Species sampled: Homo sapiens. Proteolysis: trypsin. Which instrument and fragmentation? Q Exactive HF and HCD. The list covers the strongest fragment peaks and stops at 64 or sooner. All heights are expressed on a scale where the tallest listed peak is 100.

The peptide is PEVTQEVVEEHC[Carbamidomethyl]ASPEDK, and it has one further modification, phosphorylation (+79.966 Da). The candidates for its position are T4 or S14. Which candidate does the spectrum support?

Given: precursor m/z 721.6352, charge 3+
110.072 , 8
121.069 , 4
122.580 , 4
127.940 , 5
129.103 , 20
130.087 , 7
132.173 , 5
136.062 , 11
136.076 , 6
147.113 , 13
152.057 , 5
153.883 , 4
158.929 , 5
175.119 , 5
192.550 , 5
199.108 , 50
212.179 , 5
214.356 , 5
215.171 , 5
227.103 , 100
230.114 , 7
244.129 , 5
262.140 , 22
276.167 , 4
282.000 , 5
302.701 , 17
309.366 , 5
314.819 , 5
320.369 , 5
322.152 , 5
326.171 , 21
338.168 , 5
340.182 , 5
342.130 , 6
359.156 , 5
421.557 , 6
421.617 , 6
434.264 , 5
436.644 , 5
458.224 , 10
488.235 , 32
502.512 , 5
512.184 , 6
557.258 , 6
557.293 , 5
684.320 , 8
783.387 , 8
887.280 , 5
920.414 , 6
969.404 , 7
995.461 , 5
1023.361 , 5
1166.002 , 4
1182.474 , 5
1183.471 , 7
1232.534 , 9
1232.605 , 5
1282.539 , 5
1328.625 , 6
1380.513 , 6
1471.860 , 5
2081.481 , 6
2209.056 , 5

Compatible with b6+ at 684.320, b7+ at 783.387 and y11+ at 1380.513: S14. Not compatible: T4. The modification is located at S14, i.e. PEVTQEVVEEHC[Carbamidomethyl]AS[Phospho]PEDK.

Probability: 99%
Peak assignments: 110.072 (immonium H), 129.103 (y1-H2O+), 130.087 (y1-NH3+), 147.113 (y1+), 199.108 (a2+), 227.103 (b2+), 230.114 (int. TQ), 244.129 (y2-H2O+), 262.140 (y2+), 326.171 (b3+), 342.130 (int. PED), 359.156 (int. TQE), 458.224 (int. EVTQ), 488.235 (y4+), 512.184 (y8++), 557.258 (y5-H3PO4+), 684.320 (b6+), 783.387 (b7+), 1023.361 (y8+), 1183.471 (y10-H3PO4+), 1282.539 (y11-H3PO4+), 1380.513 (y11+)